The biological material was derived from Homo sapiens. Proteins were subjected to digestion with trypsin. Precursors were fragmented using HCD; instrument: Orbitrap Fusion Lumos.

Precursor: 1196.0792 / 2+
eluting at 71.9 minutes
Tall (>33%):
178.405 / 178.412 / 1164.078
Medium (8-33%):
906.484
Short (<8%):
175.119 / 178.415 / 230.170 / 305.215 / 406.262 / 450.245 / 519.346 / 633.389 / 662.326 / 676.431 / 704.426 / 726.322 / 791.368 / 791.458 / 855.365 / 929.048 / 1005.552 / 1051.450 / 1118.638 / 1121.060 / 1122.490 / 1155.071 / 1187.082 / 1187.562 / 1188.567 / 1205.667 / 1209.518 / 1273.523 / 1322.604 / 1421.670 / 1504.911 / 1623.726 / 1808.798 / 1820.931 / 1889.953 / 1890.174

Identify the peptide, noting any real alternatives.
[TMTpro]-TLNASDVLSAMEEM[Oxidation]EFQR
P(correct): 99%

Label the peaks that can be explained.
175.12  y1 +R
450.25  y3 +FQ
726.32  y5 +M[Oxidation]E
855.37  y6 +E
1273.52  y10
406.26  b1 +[TMTpro]-T
519.35  b2 +L
633.39  b3 +N
704.43  b4 +A
791.46  b5 +S
906.48  b6 +D
1005.55  b7 +V
1118.64  b8 +L
1205.67  b9 +S
662.33  y5-CH4SO
791.37  y6-CH4SO
1051.45  y8-CH4SO
1122.49  y9-CH4SO
1209.52  y10-CH4SO
1322.60  y11-CH4SO
1421.67  y12-CH4SO
1623.73  y14-CH4SO
676.43  a4
1164.08  parent-CH4SO^2
1187.08  parent-H2O^2
1187.56  parent-NH3^2
305.22  tag ion

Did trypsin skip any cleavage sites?
None.

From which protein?
DNA polymerase epsilon subunit 3 (POLE3, Q9NRF9), residues 63 to 80.

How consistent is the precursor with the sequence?
The expected m/z is 1196.0782, making the error +0.8 ppm.